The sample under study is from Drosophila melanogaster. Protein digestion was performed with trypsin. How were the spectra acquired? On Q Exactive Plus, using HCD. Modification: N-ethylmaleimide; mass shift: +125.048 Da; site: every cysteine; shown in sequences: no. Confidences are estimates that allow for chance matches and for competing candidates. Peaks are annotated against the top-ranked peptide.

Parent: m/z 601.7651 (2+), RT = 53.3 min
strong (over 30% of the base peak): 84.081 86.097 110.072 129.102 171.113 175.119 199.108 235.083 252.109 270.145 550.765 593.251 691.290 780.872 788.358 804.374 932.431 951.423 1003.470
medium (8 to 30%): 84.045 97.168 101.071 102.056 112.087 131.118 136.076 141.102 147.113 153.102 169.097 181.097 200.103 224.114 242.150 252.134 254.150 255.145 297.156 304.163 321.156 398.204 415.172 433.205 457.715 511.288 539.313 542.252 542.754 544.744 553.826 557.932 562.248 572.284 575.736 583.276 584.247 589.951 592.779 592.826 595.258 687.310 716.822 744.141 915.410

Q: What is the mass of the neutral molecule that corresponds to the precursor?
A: 1201.516 Da, which is the difference m/z − 1.00728 multiplied by 2.

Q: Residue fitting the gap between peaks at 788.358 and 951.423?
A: It works out to 163.065, which fits tyrosine (Y) (residue mass 163.063).

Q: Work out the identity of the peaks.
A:
ion	m/z
imm(H)	110.072
imm(R-17)	112.087
imm(Y)	136.076
y1	175.119
a2	224.114
b2-17	235.083
b2	252.109
y2-17	321.156
b3	415.172
y8^2+	544.744
y4	572.284
prec-17^2+	593.251
y5	687.310
y6	788.358
y7	951.423

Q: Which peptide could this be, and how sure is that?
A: NHYTDAYYR
Certainty: firm
Competing matches: -

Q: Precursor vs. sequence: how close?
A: m/z calculated: 601.7649. Resulting error: +0.3 ppm.